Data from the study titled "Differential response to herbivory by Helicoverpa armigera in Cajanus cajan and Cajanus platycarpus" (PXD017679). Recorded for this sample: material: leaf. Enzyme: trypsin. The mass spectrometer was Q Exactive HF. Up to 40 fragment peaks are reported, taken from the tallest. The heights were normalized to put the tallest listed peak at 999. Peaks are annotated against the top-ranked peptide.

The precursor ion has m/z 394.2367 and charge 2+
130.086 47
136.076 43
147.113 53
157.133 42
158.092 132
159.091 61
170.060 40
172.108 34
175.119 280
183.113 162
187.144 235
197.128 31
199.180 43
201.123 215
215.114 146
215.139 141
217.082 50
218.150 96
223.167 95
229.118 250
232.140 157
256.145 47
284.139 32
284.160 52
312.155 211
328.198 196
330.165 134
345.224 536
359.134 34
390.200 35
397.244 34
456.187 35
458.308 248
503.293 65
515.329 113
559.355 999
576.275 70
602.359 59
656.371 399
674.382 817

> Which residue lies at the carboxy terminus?
Arginine, R.

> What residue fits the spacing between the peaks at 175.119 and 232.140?
The spacing comes out at 57.021. That corresponds to glycine (G), residue mass 57.021.

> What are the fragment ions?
{"158.092": "y1-NH3", "175.119": "y1", "187.144": "int TI-CO", "197.128": "int TI-H2O", "201.123": "a2", "215.114": "y2-NH3", "215.139": "int TI", "217.082": "int DT", "229.118": "b2", "232.140": "y2", "312.155": "b3-H2O", "328.198": "y3-NH3", "330.165": "b3", "345.224": "y3", "458.308": "y4", "559.355": "y5", "656.371": "y6-H2O", "674.382": "y6"}

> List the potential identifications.
IDTIIGR [very strong, 99%]

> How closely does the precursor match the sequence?
Since the calculated m/z is 394.2373, the error works out to -1.4 ppm.

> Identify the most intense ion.
m/z 559.355 is labelled y5, which refers to the last 5 residues (TIIGR), charge 1+.

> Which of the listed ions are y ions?
y1, y2, y3, y4, y5 and y6.